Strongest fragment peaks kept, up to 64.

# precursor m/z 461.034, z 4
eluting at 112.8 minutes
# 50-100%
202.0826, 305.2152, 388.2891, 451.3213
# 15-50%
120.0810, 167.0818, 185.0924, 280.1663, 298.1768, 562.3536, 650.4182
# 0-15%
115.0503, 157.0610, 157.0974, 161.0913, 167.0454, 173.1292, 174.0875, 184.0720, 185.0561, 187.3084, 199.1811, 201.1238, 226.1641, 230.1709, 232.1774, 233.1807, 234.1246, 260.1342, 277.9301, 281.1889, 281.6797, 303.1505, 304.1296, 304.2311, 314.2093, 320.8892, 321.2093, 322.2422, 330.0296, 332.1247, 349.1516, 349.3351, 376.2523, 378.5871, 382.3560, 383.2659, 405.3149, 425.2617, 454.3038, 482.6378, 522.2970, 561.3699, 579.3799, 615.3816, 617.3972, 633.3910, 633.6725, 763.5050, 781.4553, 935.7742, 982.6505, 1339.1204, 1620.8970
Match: SNFK(+304.21)PSLLAQK(+304.21) (confidence 0.99)
Modified residues: a TMTpro tag on K4 and a TMTpro tag on K11 | Elemental formula: C72[13C]14H143N17[15N]4O22 | Monoisotopic mass: 1840.1068 Da | Share of listed intensity explained: 55% | Bonds covered: 7 of 10 | Source protein: AP-2 complex subunit mu (Ap2m1, P84091) | Organism: Mus musculus | Measured neutral mass: 1840.107 Da | Order not shown by the fragments: S1-N2, P5-L7
Ion assignments: tag ion at 305.2152, y1 at 451.3213, b2 at 202.0826, PSL-H2O internal at 280.1663, y2-NH3 at 562.3536, immonium F at 120.0810, PSL internal at 298.1768, y3 at 650.4182, b2-NH3 at 185.0561, y2 at 579.3799, b3-NH3 at 332.1247, y4 at 763.5050, b4 at 781.4553, a2 at 174.0875, y3-NH3 at 633.3910, b3 at 349.1516, y2-NH3++ at 281.6797, b2-H2O at 184.0720, y1++ at 226.1641, SLL internal at 314.2093, K(+304.21)PS internal at 617.3972, y2-H2O at 561.3699

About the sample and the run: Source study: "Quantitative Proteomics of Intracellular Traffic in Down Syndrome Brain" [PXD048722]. The sample material stems from Mus musculus. The digesting enzyme was trypsin. Instrument: Orbitrap Fusion.